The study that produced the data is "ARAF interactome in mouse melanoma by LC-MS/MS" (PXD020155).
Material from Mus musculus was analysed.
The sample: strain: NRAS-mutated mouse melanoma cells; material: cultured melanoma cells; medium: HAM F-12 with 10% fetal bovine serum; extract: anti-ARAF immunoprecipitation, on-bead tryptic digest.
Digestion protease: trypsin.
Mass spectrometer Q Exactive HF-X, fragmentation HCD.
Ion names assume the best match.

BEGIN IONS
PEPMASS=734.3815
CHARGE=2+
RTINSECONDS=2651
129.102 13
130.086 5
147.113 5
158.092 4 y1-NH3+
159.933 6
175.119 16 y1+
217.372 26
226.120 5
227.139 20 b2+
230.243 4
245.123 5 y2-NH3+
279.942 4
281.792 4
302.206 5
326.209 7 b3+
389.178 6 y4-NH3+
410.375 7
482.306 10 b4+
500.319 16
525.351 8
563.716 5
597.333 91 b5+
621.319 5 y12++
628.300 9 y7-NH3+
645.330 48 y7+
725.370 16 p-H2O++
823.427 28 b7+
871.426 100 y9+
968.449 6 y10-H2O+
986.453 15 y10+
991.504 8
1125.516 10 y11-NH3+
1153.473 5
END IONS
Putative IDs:
- (+42.01)-ALVRDPEPAAGSSR (99%)
Chemical formula: C61H102N20O22 | Theoretical neutral mass: 1466.7478 Da | Cleavages seen: 6 of 13 | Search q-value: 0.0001 | Protein's organism: Mus musculus | Observed mass: 1466.748 Da